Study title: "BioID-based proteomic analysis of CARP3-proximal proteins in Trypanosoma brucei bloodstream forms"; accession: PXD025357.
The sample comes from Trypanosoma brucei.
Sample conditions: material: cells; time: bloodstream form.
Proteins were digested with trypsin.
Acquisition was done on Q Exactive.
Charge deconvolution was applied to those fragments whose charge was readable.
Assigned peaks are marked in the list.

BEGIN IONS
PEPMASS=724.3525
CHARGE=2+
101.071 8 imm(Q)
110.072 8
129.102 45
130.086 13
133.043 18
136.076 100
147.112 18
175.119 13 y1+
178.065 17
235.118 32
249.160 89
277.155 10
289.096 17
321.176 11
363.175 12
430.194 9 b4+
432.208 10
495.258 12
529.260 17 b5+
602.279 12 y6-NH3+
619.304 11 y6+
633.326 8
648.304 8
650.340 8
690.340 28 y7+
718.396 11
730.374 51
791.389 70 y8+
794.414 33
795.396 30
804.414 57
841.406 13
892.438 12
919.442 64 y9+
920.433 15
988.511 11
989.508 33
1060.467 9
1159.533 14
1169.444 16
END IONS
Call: VDTNVQTAAGMNAR 0.90
Modified residues: none | Elemental formula: C57H98N20O22S | Precursor error: +1.3 ppm | Intensity explained: 24% | Bond coverage: 6 of 13 | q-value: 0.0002 | From protein: AMP deaminase, putative (Tb11.01.7390, Q381L1) | Location: 863-876 | Organism: Trypanosoma brucei | Measured neutral mass: 1446.690 Da